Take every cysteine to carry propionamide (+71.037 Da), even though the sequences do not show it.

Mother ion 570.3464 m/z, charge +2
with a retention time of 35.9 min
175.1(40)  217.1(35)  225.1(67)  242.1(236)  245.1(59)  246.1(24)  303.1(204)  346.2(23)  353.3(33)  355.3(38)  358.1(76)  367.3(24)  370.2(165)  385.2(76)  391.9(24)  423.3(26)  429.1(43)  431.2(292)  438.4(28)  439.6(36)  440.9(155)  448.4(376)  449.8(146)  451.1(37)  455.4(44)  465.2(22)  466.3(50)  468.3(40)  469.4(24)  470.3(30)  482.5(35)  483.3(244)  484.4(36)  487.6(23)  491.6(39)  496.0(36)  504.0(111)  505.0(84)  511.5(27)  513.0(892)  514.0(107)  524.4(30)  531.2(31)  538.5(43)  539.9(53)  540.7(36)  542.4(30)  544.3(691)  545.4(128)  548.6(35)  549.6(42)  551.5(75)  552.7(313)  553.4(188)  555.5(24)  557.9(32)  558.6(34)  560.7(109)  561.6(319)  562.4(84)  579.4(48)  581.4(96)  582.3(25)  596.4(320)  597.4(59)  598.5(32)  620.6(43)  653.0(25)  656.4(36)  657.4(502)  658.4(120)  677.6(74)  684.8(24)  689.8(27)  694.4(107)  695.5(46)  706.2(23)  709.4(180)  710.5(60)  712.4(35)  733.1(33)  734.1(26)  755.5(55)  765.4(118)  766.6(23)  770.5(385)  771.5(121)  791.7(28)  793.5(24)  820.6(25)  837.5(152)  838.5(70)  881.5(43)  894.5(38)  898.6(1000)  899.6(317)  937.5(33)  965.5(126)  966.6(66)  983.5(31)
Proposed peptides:
1. LQQLIIQGAR: confident, 99%
Formula: C50H90N16O14
Calculated monoisotopic mass: 1138.6822 Da
Share of listed intensity explained: 57%
Stretches of unproven order: L1-Q2
Annotated peaks:
y1: 175.1
y3: 303.1
y4: 431.2
y5: 544.3
y6: 657.4
y7: 770.5
y8: 898.6
y8++: 449.8
b2: 242.1
b3: 370.2
b4: 483.3
b5: 596.4
b6: 709.4
b7: 837.5
b8: 894.5
b9: 965.5
y8-NH3: 881.5
b2-NH3: 225.1
b4-H2O: 465.2
b4-NH3: 466.3
b5-NH3: 579.4
prec-H2O++: 561.6
b4 isotope: 484.4
y5 isotope: 545.4
b5 isotope: 597.4
y6 isotope: 658.4
b6 isotope: 710.5
y7 isotope: 771.5
b7 isotope: 838.5
y8 isotope: 899.6
b9 isotope: 966.6

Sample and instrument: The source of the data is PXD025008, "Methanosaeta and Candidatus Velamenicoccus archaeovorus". Recorded for this sample: run type: fraction series; organism: Methanosaeta and Candidatus Velamenicoccus archaeovorus (enrichment culture); material: cells; medium: methanogenic medium with limonene as carbon source; extract: 10 000 S pellet (10kS cells); fraction: gel slice 02. Digestion protease: trypsin. How were the spectra acquired? On LTQ Orbitrap Velos, using CID. Fragment masses are of low resolution, good to about 0.5 m/z.